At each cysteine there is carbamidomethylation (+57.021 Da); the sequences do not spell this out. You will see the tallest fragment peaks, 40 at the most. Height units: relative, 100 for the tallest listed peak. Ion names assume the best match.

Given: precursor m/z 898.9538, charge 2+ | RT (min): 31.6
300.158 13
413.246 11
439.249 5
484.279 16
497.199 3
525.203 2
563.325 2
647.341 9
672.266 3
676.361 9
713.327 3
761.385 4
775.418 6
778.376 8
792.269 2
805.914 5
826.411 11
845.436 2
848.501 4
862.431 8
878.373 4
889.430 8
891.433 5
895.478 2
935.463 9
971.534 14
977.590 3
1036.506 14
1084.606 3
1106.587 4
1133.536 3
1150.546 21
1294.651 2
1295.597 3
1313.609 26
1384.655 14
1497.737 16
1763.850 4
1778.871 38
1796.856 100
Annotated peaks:
- b3, 300.158
- b4, 413.246
- b5, 484.279
- b6, 647.341
- y6, 676.361
- b7, 761.385
- y7, 775.418
- y14++, 805.914
- b8, 862.431
- y8, 935.463
- y9, 1036.506
- y10-NH3, 1133.536
- y10, 1150.546
- y11-H2O, 1295.597
- y11, 1313.609
- y12, 1384.655
- y13, 1497.737
Top hit: DALLAYNTCVDTELAK
How sure: 90%
Mods: only the fixed ones
Chemical formula: C77H125N19O28S
Precursor error: +14.9 ppm
Share of listed intensity explained: 45%
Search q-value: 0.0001
Stretches of unproven order: D1-A2, D11-K16

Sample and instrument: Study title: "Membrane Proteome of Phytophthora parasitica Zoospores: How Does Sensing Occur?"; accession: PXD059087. Sampled organism(s): Phytophthora nicotianae. Recorded for this sample: material: zoospore flagella membrane fraction; time: zoospore stage; medium: V8 liquid medium, then 2% water agar for 7 days, zoospores released in water; extract: membrane-enriched (Mem-PER), SDS-PAGE gel band in-gel tryptic digest. The proteins underwent trypsin digestion. The data come from timsTOF Pro.